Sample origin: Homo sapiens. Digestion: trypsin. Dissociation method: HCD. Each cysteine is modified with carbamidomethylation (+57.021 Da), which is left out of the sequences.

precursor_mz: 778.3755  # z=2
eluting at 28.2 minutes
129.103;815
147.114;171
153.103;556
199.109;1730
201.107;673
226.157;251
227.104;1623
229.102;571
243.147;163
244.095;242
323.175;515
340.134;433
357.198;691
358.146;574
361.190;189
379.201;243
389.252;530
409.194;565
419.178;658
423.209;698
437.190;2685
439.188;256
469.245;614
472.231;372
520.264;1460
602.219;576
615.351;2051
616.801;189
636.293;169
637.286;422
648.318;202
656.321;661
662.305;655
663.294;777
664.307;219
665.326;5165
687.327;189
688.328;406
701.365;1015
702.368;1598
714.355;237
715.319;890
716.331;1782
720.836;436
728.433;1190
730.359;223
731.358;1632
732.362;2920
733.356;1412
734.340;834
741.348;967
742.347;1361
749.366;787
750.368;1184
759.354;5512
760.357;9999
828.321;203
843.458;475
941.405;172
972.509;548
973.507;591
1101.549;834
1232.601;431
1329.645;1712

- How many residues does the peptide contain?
  It has 13 residues.

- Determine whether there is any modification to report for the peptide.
  No, none.

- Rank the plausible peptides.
  #1 PEPMEEDLPENKK [99%]

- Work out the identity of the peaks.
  {"y1": 147.114, "y3": 389.252, "y5": 615.351, "y6": 728.433, "y7": 843.458, "y8": 972.509, "y9": 1101.549, "y10": 1232.601, "y10++": 616.801, "y11": 1329.645, "y11++": 665.326, "b2": 227.104, "b7": 828.321, "b8": 941.405, "y1-H2O": 129.103, "y11-H2O++": 656.321, "y12-H2O++": 720.836, "b4-H2O": 437.190, "a2": 199.109, "int EPM-H2O": 340.134, "int EPM": 358.146, "int PENK": 469.245, "int PMEED": 602.219, "y8 13C": 973.507}

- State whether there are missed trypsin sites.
  1, located after K12.